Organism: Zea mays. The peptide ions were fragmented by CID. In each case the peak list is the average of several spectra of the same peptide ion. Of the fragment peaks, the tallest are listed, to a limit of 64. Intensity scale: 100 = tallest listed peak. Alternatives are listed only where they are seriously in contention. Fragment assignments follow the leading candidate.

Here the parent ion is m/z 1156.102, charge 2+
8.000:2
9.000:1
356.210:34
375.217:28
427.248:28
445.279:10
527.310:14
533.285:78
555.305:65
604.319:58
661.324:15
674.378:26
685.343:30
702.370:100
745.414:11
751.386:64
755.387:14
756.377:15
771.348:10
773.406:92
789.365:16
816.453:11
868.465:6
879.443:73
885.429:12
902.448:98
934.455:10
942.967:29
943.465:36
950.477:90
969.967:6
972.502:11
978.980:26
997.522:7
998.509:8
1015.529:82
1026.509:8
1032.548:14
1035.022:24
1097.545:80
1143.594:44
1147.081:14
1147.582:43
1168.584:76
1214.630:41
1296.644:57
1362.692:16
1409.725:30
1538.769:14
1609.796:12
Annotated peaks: y3 (375.217); y5 (533.285); y6 (604.319); y7 (751.386); y8 (879.443); y9 (950.477); y10 (1097.545); y11 (1168.584); y12 (1296.644); y13 (1409.725); y14 (1538.769); y15 (1609.796); y17++ (942.967); y19++ (1035.022); b3 (356.210); b4 (427.248); b5 (555.305); b6 (702.370); b7 (773.406); b8 (902.448); b9 (1015.529); b10 (1143.594); b11 (1214.630); y17-NH3++ (934.455); y18-NH3++ (969.967); y19-NH3++ (1026.509); b6-NH3 (685.343); b7-NH3 (756.377); b8-NH3 (885.429); b9-H2O (997.522); b9-NH3 (998.509); a5 (527.310); a6 (674.378); a7 (745.414); precursor-H2O++ (1147.081); precursor-NH3++ (1147.582); y17++ M+1 (943.465)
Best candidate: LELAQFAELQAFAQFASALDK (99%)
PTMs: none; Elemental formula: C107H163N25O32; Calculated monoisotopic mass: 2310.1896 Da; Share of listed intensity explained: 91%; Bond coverage: 16 of 20; Protein: ATP synthase subunit alpha, chloroplastic (atpA, P05022); Order not fixed by the main ion series: L1-E2, S17-A18, L19-K21